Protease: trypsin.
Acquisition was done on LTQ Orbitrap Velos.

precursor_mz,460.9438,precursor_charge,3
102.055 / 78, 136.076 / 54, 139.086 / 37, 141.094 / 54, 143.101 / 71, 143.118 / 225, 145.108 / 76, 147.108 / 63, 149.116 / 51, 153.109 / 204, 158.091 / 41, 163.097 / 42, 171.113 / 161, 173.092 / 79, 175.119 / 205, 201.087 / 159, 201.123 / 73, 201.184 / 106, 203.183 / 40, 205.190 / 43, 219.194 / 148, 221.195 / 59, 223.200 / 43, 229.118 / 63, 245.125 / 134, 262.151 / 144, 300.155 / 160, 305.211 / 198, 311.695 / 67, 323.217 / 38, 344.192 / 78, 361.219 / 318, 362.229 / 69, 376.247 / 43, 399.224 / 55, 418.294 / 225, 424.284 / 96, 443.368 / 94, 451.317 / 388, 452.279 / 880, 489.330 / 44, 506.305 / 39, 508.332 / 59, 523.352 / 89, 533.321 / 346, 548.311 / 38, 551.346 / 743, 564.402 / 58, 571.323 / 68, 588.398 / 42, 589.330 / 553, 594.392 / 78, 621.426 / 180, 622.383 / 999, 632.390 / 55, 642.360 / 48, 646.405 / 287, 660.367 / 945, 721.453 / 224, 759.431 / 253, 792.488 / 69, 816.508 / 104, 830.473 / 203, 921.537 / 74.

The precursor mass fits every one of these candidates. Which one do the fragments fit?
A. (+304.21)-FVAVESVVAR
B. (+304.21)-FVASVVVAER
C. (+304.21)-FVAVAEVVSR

Answer: C

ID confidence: confident, 99%
Explained peaks: imm. E (102.06); int. VA-CO (143.12); y1-NH3 (158.09); int. VA (171.11); int. AE-CO (173.09); y1 (175.12); int. AE (201.09); int. EV-CO (201.12); int. EV (229.12); y2-NH3 (245.13); y2 (262.15); int. VAE (300.16); cleaved tag (305.21); y3-NH3 (344.19); y3 (361.22); int. VAEV (399.22); a1 (424.28); b1 (452.28); a2 (523.35); b2 (551.35); y5-H2O (571.32); y5 (589.33); a3 (594.39); b3 (622.38); y6-H2O (642.36); y6 (660.37); b4 (721.45); y7 (759.43); b5 (792.49); y8 (830.47); b6 (921.54)